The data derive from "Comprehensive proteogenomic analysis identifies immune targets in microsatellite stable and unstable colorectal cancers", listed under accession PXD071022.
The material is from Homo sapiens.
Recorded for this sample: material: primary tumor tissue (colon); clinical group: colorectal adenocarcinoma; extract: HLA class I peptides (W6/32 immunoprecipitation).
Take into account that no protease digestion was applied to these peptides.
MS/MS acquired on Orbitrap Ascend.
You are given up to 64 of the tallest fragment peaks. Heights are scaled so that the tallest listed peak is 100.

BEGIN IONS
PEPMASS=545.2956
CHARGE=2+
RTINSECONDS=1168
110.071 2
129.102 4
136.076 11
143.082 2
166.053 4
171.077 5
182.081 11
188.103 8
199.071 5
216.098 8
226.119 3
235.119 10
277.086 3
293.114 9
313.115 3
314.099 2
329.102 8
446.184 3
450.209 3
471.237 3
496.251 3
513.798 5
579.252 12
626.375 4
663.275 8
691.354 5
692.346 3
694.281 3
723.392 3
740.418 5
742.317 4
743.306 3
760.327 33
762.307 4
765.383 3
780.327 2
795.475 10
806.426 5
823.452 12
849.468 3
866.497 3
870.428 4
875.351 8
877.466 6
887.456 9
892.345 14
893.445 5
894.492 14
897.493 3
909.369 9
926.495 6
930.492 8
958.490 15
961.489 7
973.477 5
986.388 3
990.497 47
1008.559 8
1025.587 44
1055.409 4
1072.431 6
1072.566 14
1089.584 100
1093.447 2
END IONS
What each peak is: y8 (961.489); b5 (626.375); b6 (740.418); b7 (887.456); b8 (958.490); y8-CH4SO (897.493); b2-NH3 (226.119); b6-NH3 (723.392); b7-CH4SO (823.452); b7-NH3 (870.428); b8-CH4SO (894.492); b8-NH3++ (471.237); a8 (930.492); prec (1089.584)
Sequence: KNRVQNM[+15.9949]AL (highly likely)
Monoisotopic mass: 1088.5761 Da; Mass error: +0.5 ppm; Cleavages seen: 5 of 8; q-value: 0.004; From protein: Translocon-associated protein subunit delta (SSR4, P51571); Taxon: Homo sapiens; Residues the ladder does not order: N2-Q5
Likely also present: NTDPHSQEY (2+, m/z 545.73): y1 (182.081); b2 (216.098); y5 (663.275); y6 (760.327); b7 (780.327); y7 (875.351); b8 (909.369)